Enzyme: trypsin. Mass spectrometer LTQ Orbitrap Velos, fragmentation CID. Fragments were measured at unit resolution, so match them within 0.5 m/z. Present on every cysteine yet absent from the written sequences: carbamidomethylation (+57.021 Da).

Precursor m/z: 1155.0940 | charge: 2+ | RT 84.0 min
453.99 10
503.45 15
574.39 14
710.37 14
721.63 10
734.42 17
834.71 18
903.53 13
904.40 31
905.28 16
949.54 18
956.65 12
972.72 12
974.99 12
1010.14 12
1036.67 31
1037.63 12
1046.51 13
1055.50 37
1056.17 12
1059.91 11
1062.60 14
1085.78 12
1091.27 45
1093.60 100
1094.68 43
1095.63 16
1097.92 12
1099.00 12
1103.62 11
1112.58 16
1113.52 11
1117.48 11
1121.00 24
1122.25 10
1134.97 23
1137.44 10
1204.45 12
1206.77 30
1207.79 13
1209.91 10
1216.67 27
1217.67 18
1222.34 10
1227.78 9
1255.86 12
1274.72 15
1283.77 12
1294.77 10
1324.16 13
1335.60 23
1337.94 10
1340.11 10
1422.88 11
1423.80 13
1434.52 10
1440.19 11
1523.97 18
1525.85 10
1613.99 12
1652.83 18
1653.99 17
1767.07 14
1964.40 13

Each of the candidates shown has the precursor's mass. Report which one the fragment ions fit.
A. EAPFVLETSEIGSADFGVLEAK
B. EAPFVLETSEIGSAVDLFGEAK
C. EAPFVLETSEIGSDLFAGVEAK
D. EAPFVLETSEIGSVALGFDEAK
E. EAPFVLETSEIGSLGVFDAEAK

Choice C, EAPFVLETSEIGSDLFAGVEAK.

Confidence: good, 90%
Peak annotations: 1093.60 is y11; 1094.68 is y11 iso1; 1055.50 is y20++; 1036.67 is y10; 1206.77 is y12; 1216.67 is b11; 1335.60 is y13; 1523.97 is y15; 1652.83 is y16; 949.54 is y9; 1217.67 is b11 iso1; 834.71 is y8; 1653.99 is y16 iso1; 503.45 is y5; 574.39 is y6; 1207.79 is y12 iso1; 1085.78 is b10-H2O; 1037.63 is y10 iso1; 956.65 is b9-H2O; 1422.88 is y14; 1103.62 is b10; 721.63 is y7